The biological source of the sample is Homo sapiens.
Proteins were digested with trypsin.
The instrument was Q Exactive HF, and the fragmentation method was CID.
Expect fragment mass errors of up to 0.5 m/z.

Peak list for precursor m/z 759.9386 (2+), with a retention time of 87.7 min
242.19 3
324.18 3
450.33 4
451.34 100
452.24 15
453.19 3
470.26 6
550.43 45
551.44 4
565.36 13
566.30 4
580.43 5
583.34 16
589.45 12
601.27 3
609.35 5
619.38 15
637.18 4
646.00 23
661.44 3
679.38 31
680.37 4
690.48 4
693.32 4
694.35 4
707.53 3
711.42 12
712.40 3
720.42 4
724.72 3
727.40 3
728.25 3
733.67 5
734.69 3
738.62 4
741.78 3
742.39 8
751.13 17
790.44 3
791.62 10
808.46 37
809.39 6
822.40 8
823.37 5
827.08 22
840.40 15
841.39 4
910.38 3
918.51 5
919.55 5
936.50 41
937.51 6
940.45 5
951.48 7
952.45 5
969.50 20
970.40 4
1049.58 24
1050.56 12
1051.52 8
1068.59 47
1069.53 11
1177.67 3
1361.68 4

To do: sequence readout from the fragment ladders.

With m/z 759.9386 and charge 2+, the precursor has a neutral mass of 1517.863 Da.

y ions read from the C-terminal end; the starting point is water plus a proton (19.018):
y1 451.34: +432.32 = K(+304.21)
y2 550.43: +99.09 = V
y3 679.38: +128.95 = E
y4 808.46: +129.08 = E
y5 936.50: +128.04 = Q
y6 1049.58: +113.08 = L/I
y7 1177.67: +128.09 = Q
Beyond the last y ion, up to the whole peptide (MH+): 341.20 = residues left unassigned

b series | from N-terminus | start H+ (1.007):
b 470.26: +469.25 = residues left unassigned
b 583.34: +113.08 = L/I
b 711.42: +128.08 = Q
b 840.40: +128.98 = E
b 969.50: +129.10 = E
b 1068.59: +99.09 = V
Difference between MH+ less water and the last b ion: 432.27 = K(+304.21)

These singly charged ions give only part of the sequence: [341.20 Da]QLQEEVK[+304.2071]. Leu and Ile weigh the same, so both are written L.

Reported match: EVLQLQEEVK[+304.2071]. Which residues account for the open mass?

The gap of 341.20 is EVL, calculated 341.195.
Peptide mass: 1517.863 Da (calculated).

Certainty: 0.99
Peak assignments: 324.18 (b3-18); 451.34 (y1); 470.26 (b4); 550.43 (y2); 551.44 (y2 M+1); 565.36 (b5-18); 583.34 (b5); 589.45 (y7(2+)); 646.00 (y8(2+)); 661.44 (y3-18); 679.38 (y3); 680.37 (y3 M+1); 693.32 (b6-18); 711.42 (b6); 712.40 (b6 M+1); 751.13 (precursor-18(2+)); 790.44 (y4-18); 808.46 (y4); 809.39 (y4 M+1); 822.40 (b7-18); 840.40 (b7); 841.39 (b7 M+1); 918.51 (y5-18); 919.55 (y5-17); 936.50 (y5); 937.51 (y5 M+1); 951.48 (b8-18); 969.50 (b8); 970.40 (b8 M+1); 1049.58 (y6); 1068.59 (b9); 1069.53 (b9 M+1); 1177.67 (y7)